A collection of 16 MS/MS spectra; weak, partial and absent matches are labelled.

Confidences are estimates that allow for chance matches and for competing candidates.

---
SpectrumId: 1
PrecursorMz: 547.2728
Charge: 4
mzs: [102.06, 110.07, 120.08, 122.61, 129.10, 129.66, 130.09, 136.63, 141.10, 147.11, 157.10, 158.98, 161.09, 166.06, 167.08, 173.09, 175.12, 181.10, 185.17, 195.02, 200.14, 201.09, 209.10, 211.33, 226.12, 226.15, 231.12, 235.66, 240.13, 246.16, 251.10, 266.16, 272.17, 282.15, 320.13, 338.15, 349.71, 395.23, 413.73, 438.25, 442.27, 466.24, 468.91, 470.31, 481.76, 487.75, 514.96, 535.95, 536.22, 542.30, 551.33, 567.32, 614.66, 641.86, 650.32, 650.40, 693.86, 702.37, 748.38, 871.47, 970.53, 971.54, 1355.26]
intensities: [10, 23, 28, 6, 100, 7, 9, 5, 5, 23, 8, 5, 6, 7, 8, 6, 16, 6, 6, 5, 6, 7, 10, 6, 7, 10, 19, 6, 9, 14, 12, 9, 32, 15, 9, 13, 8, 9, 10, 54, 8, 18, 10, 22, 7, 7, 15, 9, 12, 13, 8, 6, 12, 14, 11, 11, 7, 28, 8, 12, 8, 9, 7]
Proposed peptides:
#1 KHAEPSSS[Phospho]PSKVSNKFTFK [more likely than not]
#2 KHAEPSS[Phospho]SPSKVSNKFTFK [less likely]
#3 KHAEPS[Phospho]SSPSKVSNKFTFK [less likely]
These differ only in where the modification sits.
Measured neutral mass: 2185.062 Da
Peaks accounted for (top candidate): 147.11 y1 | 395.23 y3 | 542.30 y4 | 871.47 y7 | 970.53 y8 | 641.86 y11²⁺ | 266.16 b2 | 466.24 b4 | 282.15 b5²⁺ | 650.32 b6 | 129.10 y1-H2O | 130.09 y1-NH3 | 438.25 a4 | 320.13 int HAE-H2O | 338.15 int HAE | 102.06 E immonium | 110.07 H immonium | 120.08 F immonium | 971.54 y8+i

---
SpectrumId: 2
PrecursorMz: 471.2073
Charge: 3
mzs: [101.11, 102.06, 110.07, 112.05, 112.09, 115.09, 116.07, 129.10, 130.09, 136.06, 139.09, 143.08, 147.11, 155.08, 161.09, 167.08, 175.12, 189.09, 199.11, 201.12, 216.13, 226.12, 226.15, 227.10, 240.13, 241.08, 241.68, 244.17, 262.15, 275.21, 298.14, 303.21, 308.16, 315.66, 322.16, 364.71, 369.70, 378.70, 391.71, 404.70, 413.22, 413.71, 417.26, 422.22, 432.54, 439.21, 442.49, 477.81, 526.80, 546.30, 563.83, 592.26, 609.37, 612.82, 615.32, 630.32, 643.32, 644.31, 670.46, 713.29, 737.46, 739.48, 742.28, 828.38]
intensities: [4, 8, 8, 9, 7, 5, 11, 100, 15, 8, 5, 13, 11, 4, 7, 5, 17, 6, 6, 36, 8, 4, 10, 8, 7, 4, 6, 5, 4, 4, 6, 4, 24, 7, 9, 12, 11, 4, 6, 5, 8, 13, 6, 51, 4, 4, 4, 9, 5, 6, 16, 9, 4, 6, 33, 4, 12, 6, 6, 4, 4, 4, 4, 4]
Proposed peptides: no reliable match
Measured neutral mass: 1410.600 Da

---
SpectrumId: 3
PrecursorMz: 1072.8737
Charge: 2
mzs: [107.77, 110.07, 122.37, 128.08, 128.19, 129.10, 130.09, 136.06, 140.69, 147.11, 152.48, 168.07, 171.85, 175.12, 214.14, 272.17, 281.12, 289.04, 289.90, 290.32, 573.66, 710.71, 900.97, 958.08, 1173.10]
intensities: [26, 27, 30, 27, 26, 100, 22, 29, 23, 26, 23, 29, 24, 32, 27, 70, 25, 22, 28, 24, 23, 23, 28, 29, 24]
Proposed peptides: none found
Measured neutral mass: 2143.733 Da

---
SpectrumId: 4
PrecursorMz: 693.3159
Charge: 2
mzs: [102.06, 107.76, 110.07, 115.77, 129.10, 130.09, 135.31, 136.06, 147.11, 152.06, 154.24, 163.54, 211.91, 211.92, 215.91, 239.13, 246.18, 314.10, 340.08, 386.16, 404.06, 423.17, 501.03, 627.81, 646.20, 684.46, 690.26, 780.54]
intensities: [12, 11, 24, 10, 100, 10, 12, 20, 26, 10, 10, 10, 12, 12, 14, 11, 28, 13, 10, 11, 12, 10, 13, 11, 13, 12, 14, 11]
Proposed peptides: no confident match
Measured neutral mass: 1384.617 Da

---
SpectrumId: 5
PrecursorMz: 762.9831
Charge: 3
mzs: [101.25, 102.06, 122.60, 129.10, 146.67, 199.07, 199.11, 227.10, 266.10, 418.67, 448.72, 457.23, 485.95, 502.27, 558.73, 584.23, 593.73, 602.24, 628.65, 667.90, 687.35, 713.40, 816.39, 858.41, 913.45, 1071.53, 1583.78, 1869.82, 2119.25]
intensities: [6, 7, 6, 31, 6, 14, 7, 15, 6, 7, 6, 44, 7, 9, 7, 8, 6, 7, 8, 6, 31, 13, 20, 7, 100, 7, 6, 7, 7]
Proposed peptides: no reliable match
Measured neutral mass: 2285.927 Da

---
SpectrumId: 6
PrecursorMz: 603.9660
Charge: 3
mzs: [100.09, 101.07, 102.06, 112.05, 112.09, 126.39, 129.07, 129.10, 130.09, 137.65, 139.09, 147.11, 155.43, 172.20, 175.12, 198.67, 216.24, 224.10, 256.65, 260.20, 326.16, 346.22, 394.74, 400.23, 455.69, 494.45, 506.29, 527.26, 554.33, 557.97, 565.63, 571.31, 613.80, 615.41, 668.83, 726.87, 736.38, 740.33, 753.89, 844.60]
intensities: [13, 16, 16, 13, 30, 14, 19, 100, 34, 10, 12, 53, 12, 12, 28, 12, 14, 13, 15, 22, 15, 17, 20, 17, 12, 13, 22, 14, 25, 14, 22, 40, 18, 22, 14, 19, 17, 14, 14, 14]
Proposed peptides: not identified
Measured neutral mass: 1808.876 Da

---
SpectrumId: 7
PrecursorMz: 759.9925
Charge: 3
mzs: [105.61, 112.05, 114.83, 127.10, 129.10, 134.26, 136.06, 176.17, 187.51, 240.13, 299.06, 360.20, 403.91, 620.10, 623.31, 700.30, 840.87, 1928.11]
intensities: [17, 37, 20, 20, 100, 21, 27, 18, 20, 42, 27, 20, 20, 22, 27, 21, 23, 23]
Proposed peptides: no confident match
Measured neutral mass: 2276.956 Da

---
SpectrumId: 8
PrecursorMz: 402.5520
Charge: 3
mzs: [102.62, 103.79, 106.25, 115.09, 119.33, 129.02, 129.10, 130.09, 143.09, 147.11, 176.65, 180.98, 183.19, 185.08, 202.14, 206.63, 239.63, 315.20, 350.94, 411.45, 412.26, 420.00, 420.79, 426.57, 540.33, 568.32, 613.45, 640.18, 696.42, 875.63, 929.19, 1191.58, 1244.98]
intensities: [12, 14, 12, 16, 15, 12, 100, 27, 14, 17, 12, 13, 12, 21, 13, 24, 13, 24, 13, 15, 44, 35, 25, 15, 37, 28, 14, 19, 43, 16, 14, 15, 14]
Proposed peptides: not identified
Measured neutral mass: 1204.634 Da

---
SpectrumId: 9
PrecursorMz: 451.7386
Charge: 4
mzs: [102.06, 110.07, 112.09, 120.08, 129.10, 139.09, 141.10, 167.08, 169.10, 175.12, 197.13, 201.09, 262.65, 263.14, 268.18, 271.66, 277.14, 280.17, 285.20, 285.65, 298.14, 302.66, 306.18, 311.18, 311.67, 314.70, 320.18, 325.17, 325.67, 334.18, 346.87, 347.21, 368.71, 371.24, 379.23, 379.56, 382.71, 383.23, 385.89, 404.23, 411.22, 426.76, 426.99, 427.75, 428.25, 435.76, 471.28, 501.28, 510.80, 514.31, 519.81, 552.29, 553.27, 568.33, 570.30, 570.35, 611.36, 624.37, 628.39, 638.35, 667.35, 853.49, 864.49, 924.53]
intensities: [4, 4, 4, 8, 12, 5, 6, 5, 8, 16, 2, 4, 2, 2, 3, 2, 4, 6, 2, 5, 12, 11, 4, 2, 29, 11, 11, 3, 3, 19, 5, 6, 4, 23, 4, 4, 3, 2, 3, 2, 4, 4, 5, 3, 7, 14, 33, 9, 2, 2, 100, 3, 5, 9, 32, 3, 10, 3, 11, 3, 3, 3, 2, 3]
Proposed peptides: not identified
Measured neutral mass: 1802.925 Da

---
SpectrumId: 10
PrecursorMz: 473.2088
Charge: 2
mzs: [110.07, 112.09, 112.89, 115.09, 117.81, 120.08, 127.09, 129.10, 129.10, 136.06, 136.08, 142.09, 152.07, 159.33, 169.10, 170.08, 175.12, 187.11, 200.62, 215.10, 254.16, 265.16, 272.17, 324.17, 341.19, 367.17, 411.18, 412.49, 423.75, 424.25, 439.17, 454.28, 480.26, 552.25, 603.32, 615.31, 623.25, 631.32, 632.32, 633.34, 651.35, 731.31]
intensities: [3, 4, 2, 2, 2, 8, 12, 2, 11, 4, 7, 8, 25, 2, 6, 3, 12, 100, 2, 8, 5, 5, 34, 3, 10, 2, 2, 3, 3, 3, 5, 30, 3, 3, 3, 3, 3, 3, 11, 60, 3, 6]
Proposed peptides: not identified
Measured neutral mass: 944.403 Da

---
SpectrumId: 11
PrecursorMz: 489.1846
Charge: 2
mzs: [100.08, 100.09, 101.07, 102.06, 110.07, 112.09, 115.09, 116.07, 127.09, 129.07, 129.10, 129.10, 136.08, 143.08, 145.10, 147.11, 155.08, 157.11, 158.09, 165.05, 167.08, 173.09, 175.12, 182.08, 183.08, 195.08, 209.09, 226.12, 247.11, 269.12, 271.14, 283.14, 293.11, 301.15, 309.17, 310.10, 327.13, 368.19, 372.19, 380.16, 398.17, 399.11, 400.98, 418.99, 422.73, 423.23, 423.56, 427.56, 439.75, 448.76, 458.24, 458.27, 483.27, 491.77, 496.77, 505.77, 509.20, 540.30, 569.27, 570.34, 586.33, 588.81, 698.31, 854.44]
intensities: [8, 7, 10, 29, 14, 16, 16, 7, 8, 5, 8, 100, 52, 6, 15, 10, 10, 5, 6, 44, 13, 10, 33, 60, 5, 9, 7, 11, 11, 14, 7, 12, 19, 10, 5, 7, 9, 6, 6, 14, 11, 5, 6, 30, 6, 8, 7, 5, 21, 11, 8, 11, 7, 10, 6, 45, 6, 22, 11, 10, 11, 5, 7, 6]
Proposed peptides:
#1 ATQAS[Phospho]QEY [almost certain]
Intensity explained: 27%
Measured neutral mass: 976.355 Da
Peaks accounted for: 182.08 y1 | 173.09 b2 | 301.15 b3 | 372.19 b4 | 293.11 y2-H2O | 155.08 b2-H2O | 283.14 b3-H2O | 569.27 b6-H3PO4 | 698.31 b7-H3PO4 | 145.10 a2 | 101.07 Q immonium | 102.06 E immonium | 136.08 Y immonium

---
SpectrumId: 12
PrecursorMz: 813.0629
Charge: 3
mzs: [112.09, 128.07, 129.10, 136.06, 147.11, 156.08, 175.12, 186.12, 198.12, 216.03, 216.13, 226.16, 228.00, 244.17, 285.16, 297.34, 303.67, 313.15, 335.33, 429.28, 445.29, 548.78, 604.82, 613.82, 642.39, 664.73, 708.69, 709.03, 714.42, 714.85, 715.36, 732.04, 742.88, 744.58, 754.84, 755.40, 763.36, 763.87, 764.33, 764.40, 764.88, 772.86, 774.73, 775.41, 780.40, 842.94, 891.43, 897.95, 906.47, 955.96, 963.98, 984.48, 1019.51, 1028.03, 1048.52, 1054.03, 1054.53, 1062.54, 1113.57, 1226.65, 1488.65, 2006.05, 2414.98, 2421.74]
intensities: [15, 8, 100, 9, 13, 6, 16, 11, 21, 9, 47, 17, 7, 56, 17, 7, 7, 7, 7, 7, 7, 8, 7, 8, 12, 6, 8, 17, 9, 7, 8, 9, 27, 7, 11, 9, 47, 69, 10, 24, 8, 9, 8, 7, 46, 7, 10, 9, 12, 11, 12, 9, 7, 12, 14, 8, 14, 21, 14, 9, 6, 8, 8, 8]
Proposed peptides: no peptide assigned
Measured neutral mass: 2436.167 Da

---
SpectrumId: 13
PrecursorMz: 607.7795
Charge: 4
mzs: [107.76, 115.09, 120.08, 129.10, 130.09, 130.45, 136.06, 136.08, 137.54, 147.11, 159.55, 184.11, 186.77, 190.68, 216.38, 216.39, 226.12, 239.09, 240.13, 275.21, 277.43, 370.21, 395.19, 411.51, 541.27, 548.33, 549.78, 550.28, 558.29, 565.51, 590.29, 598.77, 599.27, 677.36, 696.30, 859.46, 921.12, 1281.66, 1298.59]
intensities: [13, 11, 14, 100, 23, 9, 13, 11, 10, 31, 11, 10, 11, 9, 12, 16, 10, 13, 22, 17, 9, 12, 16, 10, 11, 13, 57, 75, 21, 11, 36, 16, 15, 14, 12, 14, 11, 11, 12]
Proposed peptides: unidentified
Measured neutral mass: 2427.089 Da

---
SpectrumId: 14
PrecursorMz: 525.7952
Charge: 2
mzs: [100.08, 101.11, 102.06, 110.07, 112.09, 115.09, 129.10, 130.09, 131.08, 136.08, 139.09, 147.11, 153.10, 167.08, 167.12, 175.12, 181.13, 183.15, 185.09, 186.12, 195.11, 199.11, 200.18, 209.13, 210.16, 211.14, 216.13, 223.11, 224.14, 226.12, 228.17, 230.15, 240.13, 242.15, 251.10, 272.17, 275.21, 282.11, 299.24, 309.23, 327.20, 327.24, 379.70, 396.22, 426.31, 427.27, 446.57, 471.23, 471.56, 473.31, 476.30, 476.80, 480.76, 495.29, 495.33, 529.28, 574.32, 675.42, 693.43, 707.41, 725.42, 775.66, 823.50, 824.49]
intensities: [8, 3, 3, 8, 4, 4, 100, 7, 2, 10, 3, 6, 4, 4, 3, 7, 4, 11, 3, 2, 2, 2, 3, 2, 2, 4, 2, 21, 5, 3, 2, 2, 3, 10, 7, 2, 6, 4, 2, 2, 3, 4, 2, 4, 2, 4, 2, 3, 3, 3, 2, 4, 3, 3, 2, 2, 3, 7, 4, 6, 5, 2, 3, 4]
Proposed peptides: no confident match
Measured neutral mass: 1049.576 Da

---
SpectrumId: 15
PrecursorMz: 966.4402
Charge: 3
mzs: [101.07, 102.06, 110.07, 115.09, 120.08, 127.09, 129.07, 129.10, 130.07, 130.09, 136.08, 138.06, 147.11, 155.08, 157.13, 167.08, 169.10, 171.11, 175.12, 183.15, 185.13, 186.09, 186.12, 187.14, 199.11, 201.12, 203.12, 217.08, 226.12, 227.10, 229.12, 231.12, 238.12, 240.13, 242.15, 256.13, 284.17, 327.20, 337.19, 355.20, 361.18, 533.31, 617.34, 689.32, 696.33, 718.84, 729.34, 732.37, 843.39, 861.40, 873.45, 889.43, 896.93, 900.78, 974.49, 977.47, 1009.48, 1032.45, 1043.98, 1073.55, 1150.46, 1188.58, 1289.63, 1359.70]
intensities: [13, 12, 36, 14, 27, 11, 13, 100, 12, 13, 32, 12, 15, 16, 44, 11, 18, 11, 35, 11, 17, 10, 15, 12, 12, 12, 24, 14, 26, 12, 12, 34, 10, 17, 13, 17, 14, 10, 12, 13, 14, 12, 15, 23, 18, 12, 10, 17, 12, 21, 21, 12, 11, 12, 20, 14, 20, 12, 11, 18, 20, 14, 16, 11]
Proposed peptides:
#1 MVIQGPSS[Phospho]PQGEAM[Oxidation]VTDVLEDQKEGR [highly likely]
Intensity explained: 27%
Measured neutral mass: 2896.299 Da
Peaks accounted for: 175.12 y1 | 361.18 y3 | 617.34 y5 | 732.37 y6 | 861.40 y7 | 974.49 y8 | 1073.55 y9 | 1188.58 y10 | 1289.63 y11 | 896.93 y16²⁺ | 1009.48 y18²⁺ | 231.12 b2 | 977.47 y18-CH4SO²⁺ | 1043.98 y19-H3PO4²⁺ | 203.12 a2 | 101.07 Q immonium | 102.06 E immonium

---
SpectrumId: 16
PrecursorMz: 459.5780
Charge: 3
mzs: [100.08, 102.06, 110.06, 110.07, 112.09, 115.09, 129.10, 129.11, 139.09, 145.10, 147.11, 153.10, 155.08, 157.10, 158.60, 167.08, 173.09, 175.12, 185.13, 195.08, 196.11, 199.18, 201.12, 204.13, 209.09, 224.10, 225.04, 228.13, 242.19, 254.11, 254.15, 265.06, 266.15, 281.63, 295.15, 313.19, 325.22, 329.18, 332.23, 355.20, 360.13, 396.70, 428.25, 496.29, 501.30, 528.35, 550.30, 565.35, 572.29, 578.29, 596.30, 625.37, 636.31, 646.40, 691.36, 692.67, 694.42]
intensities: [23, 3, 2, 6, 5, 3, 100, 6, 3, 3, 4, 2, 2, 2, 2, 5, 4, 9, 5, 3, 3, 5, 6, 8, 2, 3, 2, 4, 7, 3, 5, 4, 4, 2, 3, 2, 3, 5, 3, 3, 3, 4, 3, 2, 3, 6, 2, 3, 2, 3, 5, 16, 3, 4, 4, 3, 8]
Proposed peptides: no reliable match
Measured neutral mass: 1375.712 Da

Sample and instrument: The sample under study is from Homo sapiens. Instrument for these spectra: Q Exactive HF.